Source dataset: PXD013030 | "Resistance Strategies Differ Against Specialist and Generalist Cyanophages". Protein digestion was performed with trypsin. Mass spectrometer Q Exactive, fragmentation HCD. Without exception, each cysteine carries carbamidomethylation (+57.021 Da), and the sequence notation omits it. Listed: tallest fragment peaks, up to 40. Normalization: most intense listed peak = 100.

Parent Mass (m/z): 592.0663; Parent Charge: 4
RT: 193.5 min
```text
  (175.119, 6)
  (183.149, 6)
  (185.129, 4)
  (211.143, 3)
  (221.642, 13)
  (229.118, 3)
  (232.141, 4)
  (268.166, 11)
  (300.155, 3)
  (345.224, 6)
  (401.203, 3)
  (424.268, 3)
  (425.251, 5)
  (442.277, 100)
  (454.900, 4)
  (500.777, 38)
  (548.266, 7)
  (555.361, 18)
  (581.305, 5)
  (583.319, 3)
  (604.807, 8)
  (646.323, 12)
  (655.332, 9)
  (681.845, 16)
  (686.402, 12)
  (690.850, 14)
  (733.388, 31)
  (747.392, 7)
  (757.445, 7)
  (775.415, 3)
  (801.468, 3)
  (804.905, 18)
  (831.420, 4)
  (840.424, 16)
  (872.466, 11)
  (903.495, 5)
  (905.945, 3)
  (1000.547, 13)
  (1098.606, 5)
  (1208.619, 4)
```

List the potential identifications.
- KSVHEPMQTGITAIDAMIPIGR [99%]

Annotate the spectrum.
y1+	175.119
y2+	232.141
y3+	345.224
y4+	442.277
y4++	221.642
y5+	555.361
y6+	686.402
y7+	757.445
y8+	872.466
b5+	581.305
b10++	548.266
b11+	1208.619
b11++	604.807
b12++	655.332
b13++	690.850
b14++	747.392
b15++	804.905
b16++	840.424
b17++	905.945
y4-H2O+	424.268
y4-NH3+	425.251
b12-H2O++	646.323
b13-H2O++	681.845
b16-H2O++	831.420
internal-IP-CO	183.149
internal-AI	185.129
internal-IP	211.143
internal-ID	229.118
internal-PIG	268.166
internal-AID	300.155
internal-TAID	401.203

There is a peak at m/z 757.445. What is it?
m/z 757.445 corresponds to y7+, i.e. the last 7 residues (AMIPIGR), charge 1+.